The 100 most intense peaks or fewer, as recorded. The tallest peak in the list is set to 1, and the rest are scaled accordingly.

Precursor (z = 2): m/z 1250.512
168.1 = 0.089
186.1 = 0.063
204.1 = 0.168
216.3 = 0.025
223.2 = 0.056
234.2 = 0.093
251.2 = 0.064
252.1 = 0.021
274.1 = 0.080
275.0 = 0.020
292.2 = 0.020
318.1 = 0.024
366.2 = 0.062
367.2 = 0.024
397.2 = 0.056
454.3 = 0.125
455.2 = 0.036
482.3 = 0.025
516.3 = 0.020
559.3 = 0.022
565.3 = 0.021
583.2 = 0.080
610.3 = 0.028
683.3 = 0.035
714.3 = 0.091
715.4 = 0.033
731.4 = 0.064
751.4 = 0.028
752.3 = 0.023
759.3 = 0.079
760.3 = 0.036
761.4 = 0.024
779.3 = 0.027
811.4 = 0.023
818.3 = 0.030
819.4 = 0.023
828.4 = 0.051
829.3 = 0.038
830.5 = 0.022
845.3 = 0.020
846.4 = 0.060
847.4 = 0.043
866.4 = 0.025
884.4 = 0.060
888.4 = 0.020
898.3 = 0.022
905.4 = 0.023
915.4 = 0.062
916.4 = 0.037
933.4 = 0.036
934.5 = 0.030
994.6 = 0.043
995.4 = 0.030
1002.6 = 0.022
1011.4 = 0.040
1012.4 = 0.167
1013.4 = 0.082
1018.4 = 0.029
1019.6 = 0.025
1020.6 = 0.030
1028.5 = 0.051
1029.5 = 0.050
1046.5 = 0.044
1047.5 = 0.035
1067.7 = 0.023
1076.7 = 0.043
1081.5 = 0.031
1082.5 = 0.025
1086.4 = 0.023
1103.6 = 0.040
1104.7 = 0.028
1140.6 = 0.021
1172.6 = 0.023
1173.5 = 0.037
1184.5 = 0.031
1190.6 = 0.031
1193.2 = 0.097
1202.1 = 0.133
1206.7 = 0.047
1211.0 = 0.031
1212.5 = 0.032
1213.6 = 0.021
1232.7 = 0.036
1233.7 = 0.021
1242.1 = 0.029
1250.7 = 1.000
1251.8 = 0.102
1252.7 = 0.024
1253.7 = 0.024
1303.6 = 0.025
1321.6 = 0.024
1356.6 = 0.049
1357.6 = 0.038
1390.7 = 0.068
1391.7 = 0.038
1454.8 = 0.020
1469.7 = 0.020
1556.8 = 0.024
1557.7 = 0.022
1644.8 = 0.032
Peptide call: SYIGSNHSSLGSMS(+79.97)PSNMEGYSK (85%); SYIGSNHSSLGS(+79.97)MSPSNMEGYSK (5%)
Localization is not certain.
PTMs: phosphorylation on S14
Molecular formula: C100H155N28O41PS2
Monoisotopic mass: 2499.0084 Da
Bonds covered: 16 of 22
Taxon: Mus musculus
Neutral mass: 2499.009 Da
Peak assignments for the first candidate:
223.2,a(2)
234.2,y(2)
251.2,b(2)
397.2,y(3)
454.3,y(4)
455.2,y(4) isotope
565.3,y(5)-H2O
583.2,y(5)
714.3,y(6)
715.4,y(6) isotope
731.4,a(7)
759.3,b(7)
760.3,b(7) isotope
811.4,y(7)-NH3
828.4,y(7)
846.4,b(8)
898.3,y(8)-NH3
905.4,a(9)
915.4,y(8)
933.4,b(9)
1012.4,y(9)
1013.4,y(9) isotope
1018.4,a(10)
1028.5,b(10)-H2O
1046.5,b(10)
1047.5,b(10) isotope
1081.5,y(10)-H3PO4
1082.5,y(10)-H3PO4 isotope
1103.6,b(11)
1104.7,b(11) isotope
1172.6,b(12)-H2O
1173.5,b(12)-NH3
1190.6,b(12)
1212.5,y(11)-H3PO4
1213.6,y(11)-H3PO4 isotope
1303.6,b(13)-H2O
1321.6,b(13)
1356.6,y(13)-H3PO4
1357.6,y(13)-H3PO4 isotope
1390.7,b(14)-H3PO4
1391.7,b(14)-H3PO4 isotope
1469.7,y(14)-H3PO4

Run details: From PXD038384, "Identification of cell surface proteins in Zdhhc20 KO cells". Organism: Mus musculus. ZDHHC20, a palmitoyl transferase found in an shRNA screen to promote the metastatic outgrowth of pancreatic cancer cells, was knocked out by CRISPR/Cas9 in mouse pancreatic cancer cells. The cell surface proteome of the knockout cells was compared with that of the parental cells. Sample conditions: material: pancreatic cancer cells; genotype: wild type (parental); extract: cell surface biotinylation enrichment. The proteins were cleaved with trypsin. The peptide ions were fragmented by HCD; the mass spectrometer was Orbitrap Fusion Lumos. MS2 resolution: low (0.5 m/z tolerance).